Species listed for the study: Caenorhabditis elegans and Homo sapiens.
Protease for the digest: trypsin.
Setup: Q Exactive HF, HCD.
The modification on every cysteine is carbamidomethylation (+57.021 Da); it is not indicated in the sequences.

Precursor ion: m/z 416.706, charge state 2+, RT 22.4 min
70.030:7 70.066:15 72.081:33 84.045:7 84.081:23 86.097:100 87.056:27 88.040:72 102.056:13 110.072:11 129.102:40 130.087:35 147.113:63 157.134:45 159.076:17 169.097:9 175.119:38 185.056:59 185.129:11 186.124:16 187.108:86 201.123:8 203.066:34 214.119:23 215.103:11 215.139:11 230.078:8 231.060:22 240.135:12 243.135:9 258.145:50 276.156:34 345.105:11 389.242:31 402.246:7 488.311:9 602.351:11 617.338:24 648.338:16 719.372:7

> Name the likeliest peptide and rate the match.
DDNVIEK (firm)

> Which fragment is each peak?
72.081 immonium V
84.045 immonium E-H2O
84.081 immonium K-NH3
86.097 immonium L/I
87.056 immonium N
88.040 a1
102.056 immonium E
129.102 y1-H2O
130.087 y1-NH3
147.113 y1
186.124 int. NV-CO
203.066 a2
214.119 int. NV
215.139 int. IE-CO
230.078 int. DN
231.060 b2
243.135 int. IE
258.145 y2-H2O
276.156 y2
345.105 b3
389.242 y3
488.311 y4
602.351 y5

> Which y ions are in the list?
y1, y2, y3, y4 and y5.